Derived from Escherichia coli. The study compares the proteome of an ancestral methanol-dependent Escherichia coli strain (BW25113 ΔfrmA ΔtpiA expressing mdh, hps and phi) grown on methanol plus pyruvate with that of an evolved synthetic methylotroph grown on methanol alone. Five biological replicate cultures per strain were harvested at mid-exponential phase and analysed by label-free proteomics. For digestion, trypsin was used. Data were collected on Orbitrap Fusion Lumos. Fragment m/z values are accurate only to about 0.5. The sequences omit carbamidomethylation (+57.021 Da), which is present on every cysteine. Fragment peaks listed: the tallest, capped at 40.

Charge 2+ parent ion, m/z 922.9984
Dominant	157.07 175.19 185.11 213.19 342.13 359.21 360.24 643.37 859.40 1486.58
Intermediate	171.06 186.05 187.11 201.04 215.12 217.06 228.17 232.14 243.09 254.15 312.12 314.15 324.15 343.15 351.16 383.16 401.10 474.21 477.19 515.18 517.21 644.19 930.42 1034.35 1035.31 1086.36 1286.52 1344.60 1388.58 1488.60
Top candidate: VLEVTLRTECAVDAIR 0.90
PTMs: only the fixed ones | Chemical formula: C78H137N23O26S | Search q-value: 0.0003 | Protein: KHG/KDPG aldolase (eda, P0A957) | Position in protein: 43-58 | Protein's organism: Escherichia coli | Order taken from the database: V1-L2, V4-R7, T8-V12, A14-I15
Ion assignments:
359.21	y3
175.19	y1
185.11	a2
1486.58	b13
157.07	y1-H2O
213.19	b2
342.13	b3
643.37	y11-H2O++
360.24	y3 isotope
324.15	b3-H2O
1034.35	y9
314.15	a3
474.21	y4
1286.52	y11-NH3